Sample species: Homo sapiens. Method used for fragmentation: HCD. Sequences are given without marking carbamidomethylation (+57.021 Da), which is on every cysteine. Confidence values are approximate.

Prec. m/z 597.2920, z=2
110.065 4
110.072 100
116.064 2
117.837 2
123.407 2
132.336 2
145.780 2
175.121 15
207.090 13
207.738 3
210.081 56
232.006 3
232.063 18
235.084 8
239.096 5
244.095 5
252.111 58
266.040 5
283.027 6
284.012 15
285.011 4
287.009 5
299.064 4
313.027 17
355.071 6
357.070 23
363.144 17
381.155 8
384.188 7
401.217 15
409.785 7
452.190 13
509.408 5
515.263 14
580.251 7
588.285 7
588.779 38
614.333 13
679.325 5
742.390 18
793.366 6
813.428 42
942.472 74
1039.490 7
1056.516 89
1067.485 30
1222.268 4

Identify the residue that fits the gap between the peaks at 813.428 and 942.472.
A difference of 129.044 is observed; it matches glutamate (E), residue mass 129.043.

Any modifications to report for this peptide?
No modifications to list.

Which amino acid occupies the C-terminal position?
The residue is arginine (R).

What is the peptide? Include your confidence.
HNEAQVNPER
Conf.: 99%
Next best: none in contention

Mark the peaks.
110.07 imm H | 175.12 y1 | 235.08 b2-NH3 | 244.10 int. NE | 252.11 b2 | 363.14 b3-H2O | 381.16 b3 | 384.19 y3-NH3 | 401.22 y3 | 452.19 b4 | 515.26 y4 | 580.25 b5 | 588.29 precursor-H2O++ | 588.78 precursor-NH3++ | 614.33 y5 | 679.33 b6 | 742.39 y6 | 793.37 b7 | 813.43 y7 | 942.47 y8 | 1039.49 y9-NH3 | 1056.52 y9

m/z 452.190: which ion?
m/z 452.190 represents b4, namely the first 4 residues (HNEA), charge 1+.

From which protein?
T-complex protein 1 subunit alpha (TCP1, P17987), residues 471 to 480.

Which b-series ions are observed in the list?
b2, b3, b4, b5, b6 and b7.

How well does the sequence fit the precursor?
The computed m/z is 597.2865; the error is therefore +9.2 ppm.